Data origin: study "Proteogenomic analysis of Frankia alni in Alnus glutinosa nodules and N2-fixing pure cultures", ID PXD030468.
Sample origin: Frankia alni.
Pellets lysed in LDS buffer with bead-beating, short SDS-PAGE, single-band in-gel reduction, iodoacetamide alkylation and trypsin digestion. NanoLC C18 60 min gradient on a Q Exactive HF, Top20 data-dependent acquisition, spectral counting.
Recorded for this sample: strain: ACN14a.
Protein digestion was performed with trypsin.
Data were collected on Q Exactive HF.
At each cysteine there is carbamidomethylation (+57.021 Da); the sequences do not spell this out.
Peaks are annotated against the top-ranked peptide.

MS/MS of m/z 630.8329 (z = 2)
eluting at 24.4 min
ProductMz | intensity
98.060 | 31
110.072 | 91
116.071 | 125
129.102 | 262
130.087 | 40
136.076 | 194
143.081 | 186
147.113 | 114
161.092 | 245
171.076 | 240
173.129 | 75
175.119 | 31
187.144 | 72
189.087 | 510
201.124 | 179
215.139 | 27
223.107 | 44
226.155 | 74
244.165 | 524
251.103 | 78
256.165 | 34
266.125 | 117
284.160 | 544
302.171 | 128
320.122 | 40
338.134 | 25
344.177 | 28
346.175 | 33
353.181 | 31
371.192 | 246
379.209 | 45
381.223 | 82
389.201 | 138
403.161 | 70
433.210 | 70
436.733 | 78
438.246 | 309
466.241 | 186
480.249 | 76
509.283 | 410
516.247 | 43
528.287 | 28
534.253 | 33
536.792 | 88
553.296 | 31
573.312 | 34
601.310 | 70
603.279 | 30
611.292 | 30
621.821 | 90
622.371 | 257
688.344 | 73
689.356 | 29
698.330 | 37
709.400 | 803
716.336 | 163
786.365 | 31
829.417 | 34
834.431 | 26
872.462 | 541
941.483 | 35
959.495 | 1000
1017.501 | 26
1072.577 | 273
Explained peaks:
m/z 147.113: y1+
m/z 244.165: y2+
m/z 381.223: y3+
m/z 438.246: y4+
m/z 509.283: y5+
m/z 622.371: y6+
m/z 709.400: y7+
m/z 872.462: y8+
m/z 436.733: y8++
m/z 959.495: y9+
m/z 480.249: y9++
m/z 1072.577: y10+
m/z 536.792: y10++
m/z 189.087: b2+
m/z 302.171: b3+
m/z 389.201: b4+
m/z 1017.501: b10+
m/z 129.102: y1-H2O+
m/z 130.087: y1-NH3+
m/z 226.155: y2-H2O+
m/z 941.483: y9-H2O+
m/z 171.076: b2-H2O+
m/z 284.160: b3-H2O+
m/z 371.192: b4-H2O+
m/z 534.253: b5-H2O+
m/z 161.092: a2+
m/z 621.821: precursor-H2O++
m/z 173.129: LS-CO internal
m/z 187.144: TL-CO internal
m/z 201.124: LS internal
m/z 215.139: TL internal
m/z 223.107: SY-CO internal
m/z 251.103: SY internal
m/z 266.125: AGH internal
m/z 320.122: SYS-H2O internal
m/z 338.134: SYS internal
m/z 379.209: IAGH internal
m/z 110.072: immonium H
m/z 136.076: immonium Y
Suggested sequence: STLSYSIAGHPK 0.99
Elemental formula: C56H89N15O18
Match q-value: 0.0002
Taxon: Frankia alni
Precursor neutral mass: 1259.651 Da
Residues the ladder does not order: S1-T2